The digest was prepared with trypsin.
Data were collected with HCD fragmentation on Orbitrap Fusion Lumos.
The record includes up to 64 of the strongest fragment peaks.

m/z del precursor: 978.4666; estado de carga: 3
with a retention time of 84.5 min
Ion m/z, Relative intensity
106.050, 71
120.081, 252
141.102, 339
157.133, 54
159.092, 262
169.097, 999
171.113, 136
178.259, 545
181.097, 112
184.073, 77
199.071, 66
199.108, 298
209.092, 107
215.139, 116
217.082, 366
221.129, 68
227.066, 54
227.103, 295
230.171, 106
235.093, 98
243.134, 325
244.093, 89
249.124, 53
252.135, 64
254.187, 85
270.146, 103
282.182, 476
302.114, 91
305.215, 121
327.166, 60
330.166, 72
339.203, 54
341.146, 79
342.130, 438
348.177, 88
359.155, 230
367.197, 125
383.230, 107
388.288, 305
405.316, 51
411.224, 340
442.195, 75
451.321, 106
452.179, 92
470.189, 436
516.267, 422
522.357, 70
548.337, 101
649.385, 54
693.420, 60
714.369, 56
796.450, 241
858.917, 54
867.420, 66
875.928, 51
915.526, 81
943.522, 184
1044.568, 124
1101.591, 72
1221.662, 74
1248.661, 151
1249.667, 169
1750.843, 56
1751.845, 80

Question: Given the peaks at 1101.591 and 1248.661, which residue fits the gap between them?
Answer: The step is 147.070; phenylalanine (F) has residue mass 147.068 and matches it.

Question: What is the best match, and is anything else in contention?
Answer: {"FTDK(tmtpro)FTGFWDSNPEDQPTPAIES": "very high"}

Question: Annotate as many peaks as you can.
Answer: 106.050 = y(1), 235.093 = y(2), 348.177 = y(3), 516.267 = y(5), 714.369 = y(7), 249.124 = b(2), 796.450 = b(4), 943.522 = b(5), 1044.568 = b(6), 1101.591 = b(7), 1248.661 = b(8), 1750.843 = b(12), 875.928 = b(12)++, 217.082 = y(2)-H2O, 330.166 = y(3)-H2O, 221.129 = a(2), 915.526 = a(5), 252.135 = int. TPA-H2O, 270.146 = int. TPA, 282.182 = int. PAI, 327.166 = int. QPT, 341.146 = int. NPE, 342.130 = int. PED, 367.197 = int. PTPA, 383.230 = int. TPAI, 411.224 = int. PAIE, 442.195 = int. DQPT, 470.189 = int. PEDQ, 649.385 = int. TDK(tmtpro), 120.081 = F immonium, 159.092 = W immonium, 305.215 = cleaved tag, 1249.667 = b(8) 13C, 1751.845 = b(12) 13C

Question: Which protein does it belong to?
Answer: Apolipoprotein C-III (Apoc3, P33622), residues 77 to 99.